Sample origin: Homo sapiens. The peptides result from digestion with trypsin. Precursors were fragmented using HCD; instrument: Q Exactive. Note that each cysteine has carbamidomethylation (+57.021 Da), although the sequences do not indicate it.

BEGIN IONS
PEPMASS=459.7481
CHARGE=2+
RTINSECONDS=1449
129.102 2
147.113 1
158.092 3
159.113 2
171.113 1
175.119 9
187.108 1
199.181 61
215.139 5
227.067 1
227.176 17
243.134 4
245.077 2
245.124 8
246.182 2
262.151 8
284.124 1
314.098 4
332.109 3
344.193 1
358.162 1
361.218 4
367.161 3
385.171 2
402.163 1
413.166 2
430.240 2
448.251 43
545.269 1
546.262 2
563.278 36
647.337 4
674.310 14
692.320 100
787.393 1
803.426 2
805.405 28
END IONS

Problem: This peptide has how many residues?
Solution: Length: 8 residues.

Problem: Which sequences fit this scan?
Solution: LLEDSVSR (confidence 99%)

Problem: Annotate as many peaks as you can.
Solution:
| m/z | ion |
|---|---|
| 692.320 | y6 |
| 199.181 | a2 |
| 448.251 | y4 |
| 563.278 | y5 |
| 805.405 | y7 |
| 227.176 | b2 |
| 674.310 | y6-H2O |
| 175.119 | y1 |
| 245.124 | y2-NH3 |
| 262.151 | y2 |
| 215.139 | internal LE-CO |
| 361.218 | y3 |
| 314.098 | internal EDS-H2O |
| 243.134 | internal LE |
| 332.109 | internal EDS |
| 158.092 | y1-NH3 |
| 430.240 | y4-H2O |
| 159.113 | internal SV-CO |
| 245.077 | internal ED |
| 227.067 | internal ED-H2O |
| 187.108 | internal SV |
| 545.269 | y5-H2O |
| 344.193 | y3-NH3 |
| 787.393 | y7-H2O |
| 358.162 | internal LED |